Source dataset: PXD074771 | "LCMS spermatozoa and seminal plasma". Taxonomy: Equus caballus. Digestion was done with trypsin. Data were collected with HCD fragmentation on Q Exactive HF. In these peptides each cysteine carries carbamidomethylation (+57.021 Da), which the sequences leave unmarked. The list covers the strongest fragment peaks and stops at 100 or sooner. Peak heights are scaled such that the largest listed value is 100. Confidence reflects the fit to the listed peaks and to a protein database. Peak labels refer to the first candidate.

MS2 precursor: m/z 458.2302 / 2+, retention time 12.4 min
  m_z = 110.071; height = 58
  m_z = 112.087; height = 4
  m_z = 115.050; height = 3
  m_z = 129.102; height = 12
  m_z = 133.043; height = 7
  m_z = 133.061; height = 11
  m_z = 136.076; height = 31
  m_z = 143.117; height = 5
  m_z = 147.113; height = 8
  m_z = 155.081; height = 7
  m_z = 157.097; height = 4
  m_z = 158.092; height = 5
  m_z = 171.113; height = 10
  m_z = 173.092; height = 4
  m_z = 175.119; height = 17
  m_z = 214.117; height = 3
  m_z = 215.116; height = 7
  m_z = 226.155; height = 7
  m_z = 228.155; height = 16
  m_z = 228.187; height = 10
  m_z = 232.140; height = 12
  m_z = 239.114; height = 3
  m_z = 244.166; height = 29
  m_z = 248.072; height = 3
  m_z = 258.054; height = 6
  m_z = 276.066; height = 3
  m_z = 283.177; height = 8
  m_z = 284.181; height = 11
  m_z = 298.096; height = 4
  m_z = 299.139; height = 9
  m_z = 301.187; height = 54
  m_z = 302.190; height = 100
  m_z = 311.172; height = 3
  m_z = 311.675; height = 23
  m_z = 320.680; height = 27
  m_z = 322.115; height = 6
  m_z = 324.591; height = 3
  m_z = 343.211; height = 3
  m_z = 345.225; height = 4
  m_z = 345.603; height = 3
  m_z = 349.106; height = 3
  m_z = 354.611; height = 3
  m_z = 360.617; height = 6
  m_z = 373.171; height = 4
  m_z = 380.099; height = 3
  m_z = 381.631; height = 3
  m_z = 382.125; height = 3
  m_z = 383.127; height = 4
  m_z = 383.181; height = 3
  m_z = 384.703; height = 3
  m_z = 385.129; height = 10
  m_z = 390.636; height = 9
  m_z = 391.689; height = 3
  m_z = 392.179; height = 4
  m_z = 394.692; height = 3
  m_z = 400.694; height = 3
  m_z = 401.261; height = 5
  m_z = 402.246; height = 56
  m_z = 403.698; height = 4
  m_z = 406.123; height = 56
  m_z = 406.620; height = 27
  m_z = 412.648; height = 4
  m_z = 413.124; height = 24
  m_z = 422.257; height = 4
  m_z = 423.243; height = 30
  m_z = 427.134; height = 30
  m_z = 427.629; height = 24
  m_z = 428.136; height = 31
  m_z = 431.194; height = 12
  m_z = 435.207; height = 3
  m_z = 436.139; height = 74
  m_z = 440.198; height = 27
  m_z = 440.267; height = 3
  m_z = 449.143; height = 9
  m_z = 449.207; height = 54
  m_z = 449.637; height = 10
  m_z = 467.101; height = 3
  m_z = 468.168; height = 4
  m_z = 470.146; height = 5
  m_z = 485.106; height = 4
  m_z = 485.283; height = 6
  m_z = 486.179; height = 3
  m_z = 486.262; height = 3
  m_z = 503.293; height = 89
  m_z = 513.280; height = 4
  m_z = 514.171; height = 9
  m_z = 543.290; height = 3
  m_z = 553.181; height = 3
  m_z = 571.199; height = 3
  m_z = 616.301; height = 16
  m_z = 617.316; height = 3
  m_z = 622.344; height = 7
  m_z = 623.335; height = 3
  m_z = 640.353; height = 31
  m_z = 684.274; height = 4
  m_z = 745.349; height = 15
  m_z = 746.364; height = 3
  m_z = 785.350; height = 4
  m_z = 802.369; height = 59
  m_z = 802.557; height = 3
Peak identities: y7 (802.369), b6 (640.353), b6++ (320.680), y5 (616.301), y6 (745.349), b2 (171.113), a2 (143.117), immonium R-NH3 (112.087), y3 (373.171), y7-NH3 (785.350), b7++ (384.703), b5 (543.290)
Best match: LGESRPQE
Certainty: about even
Measured neutral mass: 914.446 Da